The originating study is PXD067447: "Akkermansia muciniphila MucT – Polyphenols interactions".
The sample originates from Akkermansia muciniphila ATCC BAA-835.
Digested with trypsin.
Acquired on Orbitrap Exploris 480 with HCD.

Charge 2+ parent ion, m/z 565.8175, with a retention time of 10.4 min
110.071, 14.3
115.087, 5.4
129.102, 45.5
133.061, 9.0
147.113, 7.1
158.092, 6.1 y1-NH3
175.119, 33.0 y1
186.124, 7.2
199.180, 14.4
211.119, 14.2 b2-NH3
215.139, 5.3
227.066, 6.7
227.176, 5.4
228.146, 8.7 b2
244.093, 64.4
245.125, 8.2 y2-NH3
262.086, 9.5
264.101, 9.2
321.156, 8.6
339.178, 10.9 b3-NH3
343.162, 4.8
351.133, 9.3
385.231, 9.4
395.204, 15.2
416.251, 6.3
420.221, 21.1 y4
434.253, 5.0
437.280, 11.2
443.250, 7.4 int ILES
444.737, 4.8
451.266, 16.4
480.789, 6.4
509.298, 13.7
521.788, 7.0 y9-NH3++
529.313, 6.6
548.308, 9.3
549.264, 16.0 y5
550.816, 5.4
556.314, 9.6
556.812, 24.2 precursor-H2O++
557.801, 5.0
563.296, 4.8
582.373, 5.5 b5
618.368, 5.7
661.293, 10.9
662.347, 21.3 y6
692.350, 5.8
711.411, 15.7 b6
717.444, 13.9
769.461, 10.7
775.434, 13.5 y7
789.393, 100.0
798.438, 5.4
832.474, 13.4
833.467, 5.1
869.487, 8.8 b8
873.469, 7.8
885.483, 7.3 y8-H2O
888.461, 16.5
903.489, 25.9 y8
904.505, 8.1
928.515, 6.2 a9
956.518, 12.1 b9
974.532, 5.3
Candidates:
1. ARQILESASR (prob. 99%)
Mods: none; Chemical formula: C46H83N17O16; Monoisotopic mass: 1129.6204 Da; Cleavages seen: 7 of 9; Protein: Cytochrome C family protein (Amuc_0379, B2UNA6); Measured neutral mass: 1129.620 Da; Order not shown by the fragments: A1-R2, S7-A8
Likely interfering peptide: DQVPEEMRK [z=2] - y1 147.113, b2 244.093, b3 343.162, y3 434.253, y4 563.296, y6 789.393, y7 888.461